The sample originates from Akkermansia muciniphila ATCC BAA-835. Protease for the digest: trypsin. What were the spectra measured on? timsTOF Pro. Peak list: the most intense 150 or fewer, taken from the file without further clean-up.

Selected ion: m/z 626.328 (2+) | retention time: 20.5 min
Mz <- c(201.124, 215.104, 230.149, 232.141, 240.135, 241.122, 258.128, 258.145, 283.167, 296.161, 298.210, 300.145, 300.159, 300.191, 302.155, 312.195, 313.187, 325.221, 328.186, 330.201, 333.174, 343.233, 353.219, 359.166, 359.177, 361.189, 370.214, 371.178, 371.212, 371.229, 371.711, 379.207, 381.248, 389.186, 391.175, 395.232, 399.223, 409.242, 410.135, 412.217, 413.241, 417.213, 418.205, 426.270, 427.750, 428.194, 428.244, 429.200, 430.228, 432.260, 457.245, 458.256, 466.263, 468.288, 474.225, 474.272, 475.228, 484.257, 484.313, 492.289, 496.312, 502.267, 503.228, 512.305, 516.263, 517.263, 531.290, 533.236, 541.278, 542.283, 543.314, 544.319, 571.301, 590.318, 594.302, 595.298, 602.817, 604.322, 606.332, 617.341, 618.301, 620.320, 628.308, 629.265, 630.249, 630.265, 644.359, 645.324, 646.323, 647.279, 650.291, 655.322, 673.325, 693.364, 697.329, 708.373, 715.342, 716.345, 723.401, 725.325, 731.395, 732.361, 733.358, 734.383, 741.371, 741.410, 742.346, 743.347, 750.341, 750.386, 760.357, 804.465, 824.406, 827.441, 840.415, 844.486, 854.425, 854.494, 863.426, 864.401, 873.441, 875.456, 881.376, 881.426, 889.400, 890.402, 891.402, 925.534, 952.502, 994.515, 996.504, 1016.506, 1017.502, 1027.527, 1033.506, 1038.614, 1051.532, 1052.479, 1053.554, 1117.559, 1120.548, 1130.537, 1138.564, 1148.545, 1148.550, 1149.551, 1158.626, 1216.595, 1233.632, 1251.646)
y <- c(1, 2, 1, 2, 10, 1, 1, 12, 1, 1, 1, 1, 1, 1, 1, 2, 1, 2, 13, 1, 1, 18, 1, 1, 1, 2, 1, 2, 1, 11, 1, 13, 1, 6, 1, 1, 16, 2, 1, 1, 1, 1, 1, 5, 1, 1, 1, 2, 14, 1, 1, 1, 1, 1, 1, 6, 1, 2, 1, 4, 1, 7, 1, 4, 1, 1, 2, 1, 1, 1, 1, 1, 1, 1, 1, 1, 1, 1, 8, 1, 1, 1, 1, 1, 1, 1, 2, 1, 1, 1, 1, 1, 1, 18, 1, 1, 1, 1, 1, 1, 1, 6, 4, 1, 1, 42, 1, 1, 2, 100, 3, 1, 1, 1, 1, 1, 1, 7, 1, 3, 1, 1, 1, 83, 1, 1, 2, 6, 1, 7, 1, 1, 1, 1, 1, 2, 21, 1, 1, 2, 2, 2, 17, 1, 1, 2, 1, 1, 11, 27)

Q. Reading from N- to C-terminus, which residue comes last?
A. Residue: arginine (R).

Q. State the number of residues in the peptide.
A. Residue count: 12.

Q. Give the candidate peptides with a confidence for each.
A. LSGLMGSNIFGR - confident

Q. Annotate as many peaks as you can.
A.
232.14,y2 +GR
379.21,y3 +F
492.29,y4 +I
606.33,y5 +N
693.36,y6 +S
750.39,y7 +G
881.43,y8 +M
994.52,y9 +L
1051.53,y10 +G
1138.56,y11 +S
201.12,b2 +LS
258.15,b3 +G
371.23,b4 +L
502.27,b5 +M
760.36,b8 +GSN
873.44,b9 +I
863.43,y8-H2O
864.40,y8-NH3
1033.51,y10-H2O
1120.55,y11-H2O
240.14,b3-H2O
353.22,b4-H2O
484.26,b5-H2O
541.28,b6-H2O
628.31,b7-H2O
742.35,b8-H2O
230.15,a3
343.23,a4
474.27,a5
1251.65,prec
389.19,int SGLM
542.28,b6-H2O isotope
743.35,b8-H2O isotope
Apparently also in the isolation window: DVLAIPTIPGEK [z=2] - b2 215.10, b3 328.19, y3 333.17, b4 399.22, y4 430.23, b5 512.31, y5 543.31, y6 644.36, y7 741.41, y8 854.49, y9 925.53, y10 1038.61